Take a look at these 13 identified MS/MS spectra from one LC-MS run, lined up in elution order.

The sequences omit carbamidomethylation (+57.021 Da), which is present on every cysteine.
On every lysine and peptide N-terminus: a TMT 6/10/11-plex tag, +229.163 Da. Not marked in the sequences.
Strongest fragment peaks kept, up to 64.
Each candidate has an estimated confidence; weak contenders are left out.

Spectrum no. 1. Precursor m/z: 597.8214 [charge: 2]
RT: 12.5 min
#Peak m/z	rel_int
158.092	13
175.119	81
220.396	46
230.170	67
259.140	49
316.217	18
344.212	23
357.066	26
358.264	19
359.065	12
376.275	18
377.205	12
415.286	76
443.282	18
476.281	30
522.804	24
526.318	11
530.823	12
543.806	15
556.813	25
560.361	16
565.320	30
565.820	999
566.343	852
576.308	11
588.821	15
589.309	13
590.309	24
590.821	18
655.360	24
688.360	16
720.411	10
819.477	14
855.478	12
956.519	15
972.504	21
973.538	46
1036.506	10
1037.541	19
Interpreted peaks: 175.119 = y1 +R, 476.281 = y4 +TVT, 344.212 = b1 +N, 443.282 = b2 +V, 590.309 = b3 +M[Oxidation], 158.092 = y1-NH3, 259.140 = y2-NH3, 688.360 = y6-CH4SO, 526.318 = b3-CH4SO, 655.360 = b4-CH4SO, 855.478 = b6-CH4SO, 956.519 = b7-CH4SO, 316.217 = a1, 415.286 = a2, 565.820 = precursor-CH4SO²⁺, 588.821 = precursor-H2O²⁺, 589.309 = precursor-NH3²⁺, 230.170 = intact tag
Likeliest peptide: NVM[Oxidation]ETVTR (probable)
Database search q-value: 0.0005

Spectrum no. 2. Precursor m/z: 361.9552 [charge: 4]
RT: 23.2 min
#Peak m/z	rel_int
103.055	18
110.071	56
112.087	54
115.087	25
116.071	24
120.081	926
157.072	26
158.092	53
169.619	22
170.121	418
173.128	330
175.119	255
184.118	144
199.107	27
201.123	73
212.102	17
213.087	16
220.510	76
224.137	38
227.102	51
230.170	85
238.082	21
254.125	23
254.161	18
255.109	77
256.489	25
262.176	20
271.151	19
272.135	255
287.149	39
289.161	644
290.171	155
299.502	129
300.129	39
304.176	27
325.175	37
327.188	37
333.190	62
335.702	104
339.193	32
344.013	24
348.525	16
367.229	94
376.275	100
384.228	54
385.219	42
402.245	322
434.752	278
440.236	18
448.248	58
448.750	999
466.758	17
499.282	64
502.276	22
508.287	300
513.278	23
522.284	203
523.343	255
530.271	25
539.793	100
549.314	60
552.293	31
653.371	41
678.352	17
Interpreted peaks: 175.119 = y1 +R, 289.161 = y2 +N, 402.245 = y3 +L, 549.314 = y4 +F, 678.352 = y5 +E, 539.793 = y8²⁺ +FRP, 367.229 = b1 +H, 184.118 = b1²⁺, 335.702 = b3²⁺ +FR, 224.137 = b3³⁺, 384.228 = b4²⁺ +P, 256.489 = b4³⁺, 448.750 = b5²⁺ +E, 299.502 = b5³⁺, 522.284 = b6²⁺ +F, 348.525 = b6³⁺, 158.092 = y1-NH3, 271.151 = y2-H2O, 272.135 = y2-NH3, 385.219 = y3-NH3, 653.371 = b3-NH3, 327.188 = b3-NH3²⁺, 440.236 = b5-NH3²⁺, 513.278 = b6-H2O²⁺, 199.107 = int PE-CO, 227.102 = int PE, 254.161 = int RP, 304.176 = int FR, 530.271 = int FRPE, 110.071 = immonium H, 112.087 = immonium R-NH3, 120.081 = immonium F, 230.170 = intact tag
Likeliest peptide: HFRPEFLNR (secure)
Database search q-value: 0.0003
Protein match: Chaperone protein ClpB (clpB, A0ABX6NDD3)

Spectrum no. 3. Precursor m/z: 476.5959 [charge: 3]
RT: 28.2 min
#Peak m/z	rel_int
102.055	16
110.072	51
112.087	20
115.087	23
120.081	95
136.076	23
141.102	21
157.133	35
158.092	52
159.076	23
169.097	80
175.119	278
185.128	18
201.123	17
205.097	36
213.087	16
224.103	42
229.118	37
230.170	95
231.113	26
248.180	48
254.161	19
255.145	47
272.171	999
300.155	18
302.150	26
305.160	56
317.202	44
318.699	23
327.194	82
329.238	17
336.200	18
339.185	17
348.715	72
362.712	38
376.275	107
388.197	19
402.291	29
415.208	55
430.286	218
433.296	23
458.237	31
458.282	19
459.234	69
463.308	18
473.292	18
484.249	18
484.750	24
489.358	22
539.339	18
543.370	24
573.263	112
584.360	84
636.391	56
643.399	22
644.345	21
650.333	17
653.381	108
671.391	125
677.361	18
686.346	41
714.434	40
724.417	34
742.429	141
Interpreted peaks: 175.119 = y1 +R, 272.171 = y2 +P, 458.237 = y4 +AD, 573.263 = y5 +D, 686.346 = y6 +L, 317.202 = b1 +S, 430.286 = b2 +L, 584.360 = b4 +PG, 671.391 = b5 +S, 742.429 = b6 +A, 158.092 = y1-NH3, 254.161 = y2-H2O, 255.145 = y2-NH3, 653.381 = b5-H2O, 724.417 = b6-H2O, 402.291 = a2, 643.399 = a5, 714.434 = a6, 157.133 = int AL-CO, 159.076 = int SA, 185.128 = int AL, 201.123 = int LD-CO, 213.087 = int DP, 229.118 = int LD, 300.155 = int ALD, 112.087 = immonium R-NH3, 230.170 = intact tag
Likeliest peptide: SLPGSALDADPR (secure)
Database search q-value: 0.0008

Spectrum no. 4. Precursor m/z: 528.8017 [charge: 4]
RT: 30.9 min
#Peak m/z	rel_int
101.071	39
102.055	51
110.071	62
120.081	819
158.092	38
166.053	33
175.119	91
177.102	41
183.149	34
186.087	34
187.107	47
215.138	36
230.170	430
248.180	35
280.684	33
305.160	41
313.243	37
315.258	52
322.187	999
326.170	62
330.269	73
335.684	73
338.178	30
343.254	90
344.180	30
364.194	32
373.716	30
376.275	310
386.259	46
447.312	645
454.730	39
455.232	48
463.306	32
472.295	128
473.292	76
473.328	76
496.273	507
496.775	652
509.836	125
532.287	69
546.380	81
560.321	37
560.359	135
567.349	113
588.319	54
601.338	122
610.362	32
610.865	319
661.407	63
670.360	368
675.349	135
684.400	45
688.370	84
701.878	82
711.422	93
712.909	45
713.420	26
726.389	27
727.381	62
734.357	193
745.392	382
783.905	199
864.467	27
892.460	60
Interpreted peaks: 376.275 = y1 +K, 447.312 = y2 +A, 546.380 = y3 +V, 661.407 = y4 +D, 509.836 = y5²⁺ +K, 567.349 = y6²⁺ +D, 610.865 = y7²⁺ +S, 684.400 = y8²⁺ +F, 712.909 = y9²⁺ +G, 343.254 = b1 +L, 472.295 = b2 +E, 601.338 = b3 +E, 688.370 = b4 +S, 745.392 = b5 +G, 892.460 = b6 +F, 726.389 = b9²⁺ +SDK, 783.905 = b10²⁺ +D, 670.360 = b4-H2O, 727.381 = b5-H2O, 315.258 = a1, 864.467 = a6, 473.292 = int DK, 560.321 = int SDK, 588.319 = int DKD, 675.349 = int SDKD, 102.055 = immonium E, 120.081 = immonium F, 230.170 = intact tag
Likeliest peptide: LEESGFSDKDVAK (secure)
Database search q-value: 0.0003
Protein match: Beta-phosphoglucomutase (DQK91_13155, A0A6P1ZF19)

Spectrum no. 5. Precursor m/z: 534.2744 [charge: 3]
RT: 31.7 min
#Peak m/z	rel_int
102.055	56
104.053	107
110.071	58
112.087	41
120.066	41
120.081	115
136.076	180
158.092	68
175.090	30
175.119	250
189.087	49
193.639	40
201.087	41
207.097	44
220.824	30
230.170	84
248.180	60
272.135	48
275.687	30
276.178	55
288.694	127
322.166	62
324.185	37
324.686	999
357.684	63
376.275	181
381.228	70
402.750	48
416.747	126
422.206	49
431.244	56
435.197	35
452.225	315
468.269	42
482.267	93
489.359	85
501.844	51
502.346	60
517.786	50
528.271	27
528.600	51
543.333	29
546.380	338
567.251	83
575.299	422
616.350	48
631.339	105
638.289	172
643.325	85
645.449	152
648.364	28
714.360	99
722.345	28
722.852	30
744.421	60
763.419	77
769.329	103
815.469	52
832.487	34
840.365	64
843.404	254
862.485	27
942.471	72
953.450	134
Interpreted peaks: 175.119 = y1 +R, 452.225 = y3 +YN, 567.251 = y4 +D, 638.289 = y5 +A, 769.329 = y6 +M, 840.365 = y7 +A, 953.450 = y8 +L, 193.639 = b1²⁺ +R, 648.364 = b3 +FD, 324.686 = b3²⁺, 381.228 = b4²⁺ +L, 832.487 = b5 +A, 416.747 = b5²⁺, 482.267 = b6²⁺ +M, 517.786 = b7²⁺ +A, 575.299 = b8²⁺ +D, 158.092 = y1-NH3, 272.135 = y2-NH3, 435.197 = y3-NH3, 631.339 = b3-NH3, 744.421 = b4-NH3, 528.271 = precursor-H2O³⁺, 528.600 = precursor-NH3³⁺, 104.053 = immonium M, 112.087 = immonium R-NH3, 120.081 = immonium F, 136.076 = immonium Y, 230.170 = intact tag
Likeliest peptide: RFDLAMADYNR (secure)
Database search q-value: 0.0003

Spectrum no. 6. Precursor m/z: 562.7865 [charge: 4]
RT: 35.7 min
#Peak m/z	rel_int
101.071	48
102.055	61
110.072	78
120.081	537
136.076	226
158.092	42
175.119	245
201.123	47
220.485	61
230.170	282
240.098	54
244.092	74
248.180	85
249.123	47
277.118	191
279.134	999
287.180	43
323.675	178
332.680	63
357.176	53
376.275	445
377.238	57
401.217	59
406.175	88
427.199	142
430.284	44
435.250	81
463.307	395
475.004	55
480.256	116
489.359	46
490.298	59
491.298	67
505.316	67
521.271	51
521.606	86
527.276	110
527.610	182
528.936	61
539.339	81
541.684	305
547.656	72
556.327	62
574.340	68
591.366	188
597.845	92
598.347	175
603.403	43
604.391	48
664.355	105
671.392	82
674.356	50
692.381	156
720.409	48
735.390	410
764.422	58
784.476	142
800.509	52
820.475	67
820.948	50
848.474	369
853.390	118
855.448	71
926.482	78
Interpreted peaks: 175.119 = y1 +R, 853.390 = y8, 427.199 = y8²⁺, 692.381 = b4, 855.448 = b5 +Y, 926.482 = b6 +A, 158.092 = y1-NH3, 101.071 = immonium Q, 102.055 = immonium E, 110.072 = immonium H, 136.076 = immonium Y, 230.170 = intact tag
Likeliest peptide: IEYGYALQDIPDQGSHGR (probable)
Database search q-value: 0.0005
Protein match: Outer membrane protein assembly factor BamA (bamA, A0A6P1ZCM2)

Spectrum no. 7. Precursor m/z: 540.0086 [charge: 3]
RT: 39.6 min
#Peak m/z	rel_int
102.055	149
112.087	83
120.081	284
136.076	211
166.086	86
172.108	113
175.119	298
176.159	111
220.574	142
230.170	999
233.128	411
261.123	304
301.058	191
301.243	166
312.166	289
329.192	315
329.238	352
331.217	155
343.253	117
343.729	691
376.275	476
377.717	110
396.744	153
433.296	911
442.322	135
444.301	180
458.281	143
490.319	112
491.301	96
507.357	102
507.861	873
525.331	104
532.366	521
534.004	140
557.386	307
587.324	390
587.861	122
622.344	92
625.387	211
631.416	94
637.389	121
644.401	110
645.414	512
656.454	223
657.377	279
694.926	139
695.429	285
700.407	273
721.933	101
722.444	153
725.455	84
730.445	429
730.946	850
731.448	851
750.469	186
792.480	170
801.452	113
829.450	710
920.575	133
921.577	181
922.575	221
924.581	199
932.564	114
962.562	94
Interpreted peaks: 175.119 = y1 +R, 329.192 = y3 +PG, 343.729 = y4²⁺ +K, 962.562 = y6 +FE, 587.861 = y8²⁺ +LV, 644.401 = y9²⁺ +I, 331.217 = b1 +T, 444.301 = b2 +I, 557.386 = b3 +L, 656.454 = b4 +V, 932.564 = b6 +FE, 645.414 = b7²⁺ +K, 722.444 = b9²⁺ +PG, 312.166 = y3-NH3, 534.004 = precursor-H2O³⁺, 102.055 = immonium E, 112.087 = immonium R-NH3, 120.081 = immonium F, 230.170 = intact tag
Likeliest peptide: TILVFEKPGR (secure)
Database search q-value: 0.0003
Probably co-isolated: VEELEPYVGK (3+), giving 376.275 = y1, 433.296 = y2, 458.281 = b2, 532.366 = y3, 587.324 = b3, 695.429 = y4, 700.407 = b4, 792.480 = y5, 829.450 = b5

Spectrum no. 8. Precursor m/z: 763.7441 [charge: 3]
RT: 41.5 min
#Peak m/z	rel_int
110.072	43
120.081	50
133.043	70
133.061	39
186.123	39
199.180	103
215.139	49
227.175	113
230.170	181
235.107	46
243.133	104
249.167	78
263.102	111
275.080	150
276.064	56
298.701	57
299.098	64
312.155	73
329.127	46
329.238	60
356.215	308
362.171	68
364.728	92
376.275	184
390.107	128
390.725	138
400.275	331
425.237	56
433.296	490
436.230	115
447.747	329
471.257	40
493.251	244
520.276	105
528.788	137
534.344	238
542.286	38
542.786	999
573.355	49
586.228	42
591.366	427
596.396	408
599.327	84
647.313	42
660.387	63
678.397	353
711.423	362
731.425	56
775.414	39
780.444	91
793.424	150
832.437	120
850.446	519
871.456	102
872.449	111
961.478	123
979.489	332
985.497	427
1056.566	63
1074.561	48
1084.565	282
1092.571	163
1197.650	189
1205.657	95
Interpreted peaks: 376.275 = y1 +K, 433.296 = y2 +G, 534.344 = y3 +T, 591.366 = y4 +G, 678.397 = y5 +S, 793.424 = y6 +D, 850.446 = y7 +G, 979.489 = y8 +E, 1092.571 = y9 +L, 1205.657 = y10 +L, 329.238 = b1 +V, 400.275 = b2 +A, 596.396 = b4 +PV, 711.423 = b5 +D, 871.456 = b6 +C, 985.497 = b7 +N, 1084.565 = b8 +V, 1197.650 = b9 +L, 573.355 = y4-H2O, 660.387 = y5-H2O, 775.414 = y6-H2O, 832.437 = y7-H2O, 961.478 = y8-H2O, 1074.561 = y9-H2O, 1056.566 = a8, 199.180 = int LL-CO, 215.139 = int LE-CO, 227.175 = int LL, 243.133 = int LE, 275.080 = int CN, 276.064 = int DC, 312.155 = int PVD, 356.215 = int LLE, 390.107 = int DCN, 586.228 = int PVDCN, 133.043 = immonium C(cam), 230.170 = intact tag
Likeliest peptide: VAPVDCNVLLEGDSGTGK (secure)
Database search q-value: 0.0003

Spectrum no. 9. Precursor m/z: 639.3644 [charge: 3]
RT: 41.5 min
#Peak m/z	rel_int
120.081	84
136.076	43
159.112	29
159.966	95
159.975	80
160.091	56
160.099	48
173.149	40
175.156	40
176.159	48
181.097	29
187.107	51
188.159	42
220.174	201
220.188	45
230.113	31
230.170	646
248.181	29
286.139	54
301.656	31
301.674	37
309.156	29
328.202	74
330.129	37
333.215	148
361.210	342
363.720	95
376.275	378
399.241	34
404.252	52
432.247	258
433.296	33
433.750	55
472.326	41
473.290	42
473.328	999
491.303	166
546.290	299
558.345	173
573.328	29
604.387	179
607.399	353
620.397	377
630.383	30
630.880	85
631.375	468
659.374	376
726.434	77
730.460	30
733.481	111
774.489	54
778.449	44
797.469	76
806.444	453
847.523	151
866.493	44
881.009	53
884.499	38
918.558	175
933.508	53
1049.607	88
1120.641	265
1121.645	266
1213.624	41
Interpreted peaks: 376.275 = y1 +K, 491.303 = y2 +D, 604.387 = y3 +L, 933.508 = y6 +DDV, 558.345 = b3 +ISQ, 726.434 = b5 +PA, 797.469 = b6 +A, 884.499 = b7 +S, 1213.624 = b10 +VDD, 473.290 = y2-H2O, 866.493 = b7-H2O, 230.170 = intact tag
Likeliest peptide: ISQPAASVDDVLDK (probable)
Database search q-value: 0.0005
Protein match: DUF2339 domain-containing protein (E8L03_15255, A0ABX6NHT6)
Probably co-isolated: MANIFPK (2+), giving 432.247 = b2, 473.328 = y2, 546.290 = b3, 620.397 = y3, 659.374 = b4, 733.481 = y4, 806.444 = b5, 847.523 = y5, 918.558 = y6

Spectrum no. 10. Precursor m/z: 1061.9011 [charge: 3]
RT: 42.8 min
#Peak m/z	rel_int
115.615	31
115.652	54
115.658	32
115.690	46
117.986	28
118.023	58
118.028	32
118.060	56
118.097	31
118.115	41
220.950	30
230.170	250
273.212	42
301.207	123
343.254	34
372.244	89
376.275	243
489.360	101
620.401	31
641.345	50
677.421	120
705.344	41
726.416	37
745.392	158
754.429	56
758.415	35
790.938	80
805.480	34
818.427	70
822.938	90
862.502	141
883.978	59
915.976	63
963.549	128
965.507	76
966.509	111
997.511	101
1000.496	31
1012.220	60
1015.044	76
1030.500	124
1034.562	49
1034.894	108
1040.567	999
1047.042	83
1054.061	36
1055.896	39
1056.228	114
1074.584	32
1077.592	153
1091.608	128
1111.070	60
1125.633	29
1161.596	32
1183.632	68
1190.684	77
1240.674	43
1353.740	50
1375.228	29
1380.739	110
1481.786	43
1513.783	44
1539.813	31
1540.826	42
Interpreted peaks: 376.275 = y1 +K, 489.360 = y2 +L, 620.401 = y3 +M, 677.421 = y4 +G, 805.480 = y5 +Q, 862.502 = y6 +G, 963.549 = y7 +T, 1091.608 = y8 +Q, 1190.684 = y9 +V, 1353.740 = y10 +Y, 1539.813 = y11 +W, 1077.592 = y14²⁺ +KQE, 1183.632 = y16²⁺ +PD, 301.207 = b1 +A, 372.244 = b2 +A, 705.344 = b5 +GM[Oxidation]E, 818.427 = b6 +L, 1030.500 = b8 +PD, 758.415 = b10²⁺ +KQ, 822.938 = b11²⁺ +E, 915.976 = b12²⁺ +W, 997.511 = b13²⁺ +Y, 1047.042 = b14²⁺ +V, 1111.070 = b15²⁺ +Q, 1161.596 = b16²⁺ +T, 1074.584 = y8-NH3, 641.345 = b5-CH4SO, 754.429 = b6-CH4SO, 966.509 = b8-CH4SO, 273.212 = a1, 1040.567 = precursor-CH4SO³⁺, 1055.896 = precursor-H2O³⁺, 1056.228 = precursor-NH3³⁺, 230.170 = intact tag, 1540.826 = y11 13C
Likeliest peptide: AAGM[Oxidation]ELPDKQEWYVQTGQGMLK (secure)
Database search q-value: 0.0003
Protein match: Tungsten ABC transporter substrate-binding protein (DQK91_04890, A0A6P1ZKL6)

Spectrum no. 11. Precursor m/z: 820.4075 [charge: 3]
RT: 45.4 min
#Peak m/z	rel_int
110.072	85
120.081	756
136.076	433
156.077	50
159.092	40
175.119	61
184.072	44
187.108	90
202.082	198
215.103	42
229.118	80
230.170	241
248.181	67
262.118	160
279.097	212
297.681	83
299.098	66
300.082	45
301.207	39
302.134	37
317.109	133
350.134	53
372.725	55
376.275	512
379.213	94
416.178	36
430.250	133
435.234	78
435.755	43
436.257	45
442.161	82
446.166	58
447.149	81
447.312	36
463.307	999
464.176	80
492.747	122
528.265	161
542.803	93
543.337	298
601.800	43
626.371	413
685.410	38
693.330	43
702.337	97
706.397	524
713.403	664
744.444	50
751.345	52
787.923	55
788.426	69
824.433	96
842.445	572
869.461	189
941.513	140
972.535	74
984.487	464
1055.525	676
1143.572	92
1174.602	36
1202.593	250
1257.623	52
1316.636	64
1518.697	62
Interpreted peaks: 376.275 = y1 +K, 463.307 = y2 +S, 626.371 = y3 +Y, 713.403 = y4 +S, 842.445 = y5 +E, 941.513 = y6 +V, 1143.572 = y8 +SD, 1257.623 = y9 +N, 301.207 = b1 +A, 430.250 = b2 +E, 543.337 = b3 +I, 706.397 = b4 +Y, 869.461 = b5 +Y, 984.487 = b6 +D, 1055.525 = b7 +A, 1202.593 = b8 +F, 1316.636 = b9 +N, 1518.697 = b11 +SD, 824.433 = y5-H2O, 1174.602 = a8, 184.072 = int NS-H2O, 187.108 = int DV-CO, 202.082 = int NS, 215.103 = int DV, 229.118 = int VE, 262.118 = int FN, 279.097 = int YD, 299.098 = int NSD-H2O, 302.134 = int SDV, 317.109 = int NSD, 350.134 = int YDA, 416.178 = int NSDV, 442.161 = int YYD, 464.176 = int FNSD, 120.081 = immonium F, 136.076 = immonium Y, 230.170 = intact tag
Likeliest peptide: AEIYYDAFNSDVESYSK (secure)
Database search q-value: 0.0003
Protein match: Class I SAM-dependent methyltransferase (E8L03_13100, A0ABX6NHS8)

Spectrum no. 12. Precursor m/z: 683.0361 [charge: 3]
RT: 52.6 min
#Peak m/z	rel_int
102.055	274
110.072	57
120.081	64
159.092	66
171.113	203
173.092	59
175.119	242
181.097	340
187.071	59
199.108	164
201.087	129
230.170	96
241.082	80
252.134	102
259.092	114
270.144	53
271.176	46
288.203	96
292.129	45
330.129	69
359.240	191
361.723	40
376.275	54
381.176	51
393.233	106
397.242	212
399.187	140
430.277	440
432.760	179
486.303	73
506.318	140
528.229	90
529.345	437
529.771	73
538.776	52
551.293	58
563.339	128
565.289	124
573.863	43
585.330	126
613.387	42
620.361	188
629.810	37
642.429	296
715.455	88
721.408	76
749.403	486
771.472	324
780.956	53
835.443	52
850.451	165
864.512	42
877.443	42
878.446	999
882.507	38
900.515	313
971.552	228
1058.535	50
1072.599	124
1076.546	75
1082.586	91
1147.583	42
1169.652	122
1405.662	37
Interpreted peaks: 175.119 = y1 +R, 288.203 = y2 +L, 359.240 = y3 +A, 430.277 = y4 +A, 529.345 = y5 +V, 642.429 = y6 +L, 771.472 = y7 +E, 900.515 = y8 +E, 971.552 = y9 +A, 1072.599 = y10 +T, 1169.652 = y11 +P, 585.330 = y11²⁺, 393.233 = b1 +Y, 506.318 = b2 +L, 563.339 = b3 +G, 620.361 = b4 +G, 749.403 = b5 +E, 878.446 = b6 +E, 1076.546 = b8 +PT, 1147.583 = b9 +A, 1405.662 = b11 +EE, 271.176 = y2-NH3, 882.507 = y8-H2O, 1058.535 = b8-H2O, 721.408 = a5, 850.451 = a6, 171.113 = int LG, 173.092 = int TA, 181.097 = int PT-H2O, 187.071 = int GE, 199.108 = int PT, 201.087 = int AE, 241.082 = int EE-H2O, 252.134 = int PTA-H2O, 259.092 = int EE, 270.144 = int PTA, 330.129 = int AEE, 399.187 = int EPTA, 528.229 = int PTAEE, 102.055 = immonium E, 230.170 = intact tag
Likeliest peptide: YLGGEEPTAEELVAALR (secure)
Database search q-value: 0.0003
Protein match: Elongation factor G (fusA, A0A6P1ZH09)

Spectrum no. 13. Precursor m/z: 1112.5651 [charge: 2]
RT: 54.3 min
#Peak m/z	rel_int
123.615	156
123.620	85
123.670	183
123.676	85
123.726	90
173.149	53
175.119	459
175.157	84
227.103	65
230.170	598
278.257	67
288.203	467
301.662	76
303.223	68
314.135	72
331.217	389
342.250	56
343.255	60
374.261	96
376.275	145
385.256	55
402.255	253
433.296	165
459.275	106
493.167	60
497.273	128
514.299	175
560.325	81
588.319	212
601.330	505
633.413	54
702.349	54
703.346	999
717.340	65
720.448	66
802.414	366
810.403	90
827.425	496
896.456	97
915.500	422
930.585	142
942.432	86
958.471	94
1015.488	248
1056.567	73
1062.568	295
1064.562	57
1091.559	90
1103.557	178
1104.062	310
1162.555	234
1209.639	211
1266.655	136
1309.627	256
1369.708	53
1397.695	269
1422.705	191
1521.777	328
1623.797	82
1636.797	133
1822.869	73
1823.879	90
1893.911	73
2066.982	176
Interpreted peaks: 175.119 = y1 +R, 288.203 = y2 +L, 514.299 = y4 +PE, 601.330 = y5 +S, 827.425 = y7 +PE, 958.471 = y8 +M, 1015.488 = y9 +G, 1162.555 = y10 +F, 1309.627 = y11 +F, 1422.705 = y12 +L, 1521.777 = y13 +V, 1636.797 = y14 +D, 1822.869 = y16 +GE, 1893.911 = y17 +A, 331.217 = b1 +T, 402.255 = b2 +A, 459.275 = b3 +G, 588.319 = b4 +E, 703.346 = b5 +D, 802.414 = b6 +V, 915.500 = b7 +L, 1062.568 = b8 +F, 1209.639 = b9 +F, 1266.655 = b10 +G, 1397.695 = b11 +M, 1623.797 = b13 +PE, 497.273 = y4-NH3, 810.403 = y7-NH3, 303.223 = a1, 374.261 = a2, 560.325 = a4, 1369.708 = a11, 1103.557 = precursor-H2O²⁺, 227.103 = int PE, 314.135 = int PES, 230.170 = intact tag, 1104.062 = precursor-H2O²⁺ 13C, 1823.879 = y16 13C
Likeliest peptide: TAGEDVLFFGMPESPELR (secure)
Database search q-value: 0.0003

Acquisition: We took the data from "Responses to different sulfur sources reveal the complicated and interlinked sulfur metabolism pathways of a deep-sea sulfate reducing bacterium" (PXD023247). The sample material stems from Oceanidesulfovibrio marinus. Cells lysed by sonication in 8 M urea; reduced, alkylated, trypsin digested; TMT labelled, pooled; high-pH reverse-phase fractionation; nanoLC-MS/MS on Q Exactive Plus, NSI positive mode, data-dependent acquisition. Recorded for this sample: run type: fraction series; strain: CS1; material: cells. Cleaved with trypsin. The peptide ions were fragmented by HCD; the mass spectrometer was Q Exactive Plus.